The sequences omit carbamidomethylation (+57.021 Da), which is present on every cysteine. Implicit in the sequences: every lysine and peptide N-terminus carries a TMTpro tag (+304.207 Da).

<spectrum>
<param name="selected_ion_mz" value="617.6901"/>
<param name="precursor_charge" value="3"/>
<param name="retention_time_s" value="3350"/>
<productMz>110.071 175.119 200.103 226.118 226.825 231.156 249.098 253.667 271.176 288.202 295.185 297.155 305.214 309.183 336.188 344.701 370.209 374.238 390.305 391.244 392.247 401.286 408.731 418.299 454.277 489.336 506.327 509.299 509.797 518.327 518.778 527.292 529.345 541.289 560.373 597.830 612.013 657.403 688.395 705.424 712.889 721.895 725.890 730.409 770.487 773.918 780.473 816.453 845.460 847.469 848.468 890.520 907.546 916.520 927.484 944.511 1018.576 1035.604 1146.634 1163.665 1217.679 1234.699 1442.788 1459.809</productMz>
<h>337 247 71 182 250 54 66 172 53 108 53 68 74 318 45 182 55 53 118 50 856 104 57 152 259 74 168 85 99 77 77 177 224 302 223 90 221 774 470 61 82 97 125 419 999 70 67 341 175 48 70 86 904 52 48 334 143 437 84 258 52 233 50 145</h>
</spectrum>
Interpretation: SPQAQQHLQQLLR, 0.99
Elemental formula: C74[13C]7H136N24[15N]2O23 | Theoretical neutral mass: 1850.0447 Da | Explained intensity: 76% | Backbone bonds with an ion: 11 of 12 | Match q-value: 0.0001 | Order not shown by the fragments: P2-Q3
Assignments: 175.119 y1, 288.202 y2, 401.286 y3, 529.345 y4, 657.403 y5, 770.487 y6, 907.546 y7, 454.277 y7++, 1035.604 y8, 1163.665 y9, 1234.699 y10, 1459.809 y12, 730.409 y12++, 392.247 b1, 688.395 b4, 816.453 b5, 944.511 b6, 541.289 b7++, 597.830 b8++, 725.890 b10++, 271.176 y2-NH3, 890.520 y7-NH3, 1018.576 y8-NH3, 509.797 y8-NH3++, 1146.634 y9-NH3, 1217.679 y10-NH3, 1442.788 y12-NH3, 721.895 y12-NH3++, 927.484 b6-NH3, 773.918 b11-NH3++, 916.520 a6, 612.013 parent-NH3+++, 200.103 internal QA, 226.118 internal PQ, 297.155 internal PQA, 370.209 internal LQQ, 110.071 imm H, 305.214 whole tag

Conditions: Digestion enzyme: trypsin. The peptides were measured on Orbitrap Fusion Lumos.